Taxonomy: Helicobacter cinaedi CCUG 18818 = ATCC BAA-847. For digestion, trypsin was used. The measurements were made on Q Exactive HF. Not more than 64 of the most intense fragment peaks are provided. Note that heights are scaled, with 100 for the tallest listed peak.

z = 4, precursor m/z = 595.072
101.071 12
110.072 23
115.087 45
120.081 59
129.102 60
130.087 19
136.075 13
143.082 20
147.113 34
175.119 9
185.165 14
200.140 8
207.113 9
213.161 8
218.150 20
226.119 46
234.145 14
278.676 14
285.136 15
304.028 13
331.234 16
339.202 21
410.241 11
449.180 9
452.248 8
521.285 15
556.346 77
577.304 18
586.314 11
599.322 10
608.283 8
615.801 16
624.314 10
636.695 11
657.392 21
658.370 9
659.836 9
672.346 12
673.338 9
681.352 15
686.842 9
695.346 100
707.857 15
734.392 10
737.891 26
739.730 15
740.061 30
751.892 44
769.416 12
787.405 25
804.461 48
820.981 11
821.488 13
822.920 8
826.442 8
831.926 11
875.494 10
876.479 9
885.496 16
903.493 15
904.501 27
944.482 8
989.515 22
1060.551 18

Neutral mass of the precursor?
2376.259 Da, found by subtracting 1.00728 from the m/z and multiplying the difference by 4.

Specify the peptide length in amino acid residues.
It contains 22 residues.

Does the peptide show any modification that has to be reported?
No.

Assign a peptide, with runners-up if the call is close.
AAQEAHEAIRPTNLAFTPQLAK
Estimated confidence: very strong

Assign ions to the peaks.
101.071 -> Q immonium | 110.072 -> H immonium | 115.087 -> a2 | 120.081 -> F immonium | 129.102 -> y1-H2O | 130.087 -> y1-NH3 | 143.082 -> b2 | 147.113 -> y1 | 218.150 -> y2 | 226.119 -> PQ internal | 278.676 -> y5^2 | 331.234 -> y3 | 339.202 -> PQL internal | 410.241 -> PQLA internal | 556.346 -> y5 | 608.283 -> b6 | 657.392 -> y6 | 686.842 -> b13-NH3^2 | 695.346 -> b13^2 | 751.892 -> b14^2 | 769.416 -> y21^3 | 787.405 -> b15^2 | 804.461 -> y7 | 820.981 -> y15^2 | 821.488 -> y15^2 iso1 | 875.494 -> y8 | 885.496 -> y16^2
Apparently also in the isolation window: KAYNIFAFSK/2 at m/z 594.83, with 200.140 -> b2 | 234.145 -> y2 | 452.248 -> y4 | 599.322 -> y5 | 826.442 -> y7 | 989.515 -> y8 | 1060.551 -> y9